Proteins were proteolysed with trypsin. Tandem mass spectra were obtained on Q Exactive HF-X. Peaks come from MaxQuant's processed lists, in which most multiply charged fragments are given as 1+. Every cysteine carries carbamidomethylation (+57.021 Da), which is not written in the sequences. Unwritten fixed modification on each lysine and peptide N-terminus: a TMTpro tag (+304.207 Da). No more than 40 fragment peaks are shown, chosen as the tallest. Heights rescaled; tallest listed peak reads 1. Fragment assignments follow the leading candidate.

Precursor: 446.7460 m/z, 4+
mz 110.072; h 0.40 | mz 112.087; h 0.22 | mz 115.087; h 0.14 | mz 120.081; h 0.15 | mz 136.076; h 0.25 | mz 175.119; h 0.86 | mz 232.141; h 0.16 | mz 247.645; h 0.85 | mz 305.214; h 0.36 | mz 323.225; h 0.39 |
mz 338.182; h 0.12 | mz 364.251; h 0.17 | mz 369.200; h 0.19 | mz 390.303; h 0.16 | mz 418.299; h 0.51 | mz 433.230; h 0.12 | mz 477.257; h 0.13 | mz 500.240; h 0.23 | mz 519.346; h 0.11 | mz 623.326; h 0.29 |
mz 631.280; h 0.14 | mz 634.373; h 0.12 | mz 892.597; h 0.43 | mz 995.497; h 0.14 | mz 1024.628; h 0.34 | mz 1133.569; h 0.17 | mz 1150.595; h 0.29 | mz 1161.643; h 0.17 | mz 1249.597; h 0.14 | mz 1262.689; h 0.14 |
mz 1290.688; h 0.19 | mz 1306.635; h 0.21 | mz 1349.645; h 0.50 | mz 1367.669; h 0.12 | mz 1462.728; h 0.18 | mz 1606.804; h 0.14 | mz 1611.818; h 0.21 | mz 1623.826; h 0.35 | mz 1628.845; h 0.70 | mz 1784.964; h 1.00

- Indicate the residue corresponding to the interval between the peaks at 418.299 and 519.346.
  It works out to 101.047, which fits threonine (T) (residue mass 101.048).

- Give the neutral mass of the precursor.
  1782.955 Da, i.e. (m/z − 1.00728) × 4.

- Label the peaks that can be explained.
  - 112.087: immonium R-NH3
- 136.076: immonium Y
- 175.119: y1
- 247.645: y3 2+
- 305.214: whole tag
- 390.303: a1
- 418.299: b1
- 433.230: y6 2+
- 477.257: y3-NH3
- 519.346: b2
- 623.326: y4
- 634.373: b3
- 1133.569: y8-NH3
- 1150.595: y8
- 1161.643: b7
- 1262.689: a8
- 1290.688: b8
- 1349.645: y10-NH3

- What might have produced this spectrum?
  #1 LTDRELEEYRR - 0.99